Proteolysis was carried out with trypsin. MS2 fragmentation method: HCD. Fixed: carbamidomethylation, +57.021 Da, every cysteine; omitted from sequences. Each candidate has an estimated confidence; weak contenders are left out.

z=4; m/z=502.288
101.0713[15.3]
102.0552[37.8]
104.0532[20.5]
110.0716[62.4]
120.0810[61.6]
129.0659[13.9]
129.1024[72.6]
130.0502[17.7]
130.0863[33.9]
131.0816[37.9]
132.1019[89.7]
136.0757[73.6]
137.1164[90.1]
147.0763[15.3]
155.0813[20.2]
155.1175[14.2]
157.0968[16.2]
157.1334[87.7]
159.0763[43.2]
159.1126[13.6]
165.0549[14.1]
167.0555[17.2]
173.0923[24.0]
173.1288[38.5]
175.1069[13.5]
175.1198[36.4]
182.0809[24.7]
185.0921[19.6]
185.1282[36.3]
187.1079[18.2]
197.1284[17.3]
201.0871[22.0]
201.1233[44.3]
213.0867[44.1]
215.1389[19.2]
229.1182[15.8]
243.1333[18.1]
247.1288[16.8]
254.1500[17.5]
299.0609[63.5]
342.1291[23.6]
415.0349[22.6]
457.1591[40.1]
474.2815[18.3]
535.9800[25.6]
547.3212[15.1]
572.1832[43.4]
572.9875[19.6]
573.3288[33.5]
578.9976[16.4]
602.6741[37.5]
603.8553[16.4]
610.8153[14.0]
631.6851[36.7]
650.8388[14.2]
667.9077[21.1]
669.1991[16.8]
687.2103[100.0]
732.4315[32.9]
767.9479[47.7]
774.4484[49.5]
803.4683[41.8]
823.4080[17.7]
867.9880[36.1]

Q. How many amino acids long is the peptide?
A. A total of 17 residues.

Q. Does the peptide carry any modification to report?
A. Negative.

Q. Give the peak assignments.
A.
175.1198: y1
547.3212: y8²⁺
603.8553: y9²⁺
667.9077: y10²⁺
732.4315: y11²⁺
767.9479: y12²⁺
803.4683: y13²⁺
535.9800: y13³⁺
867.9880: y14²⁺
578.9976: y14³⁺
602.6741: y15³⁺
631.6851: y16³⁺
201.1233: b2
254.1500: b3-H2O
173.1288: a2
102.0552: Imm-E
104.0532: Imm-M
136.0757: Imm-Y

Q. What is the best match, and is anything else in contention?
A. LSAEAAEKLKNRYIIMR
Probability: 0.99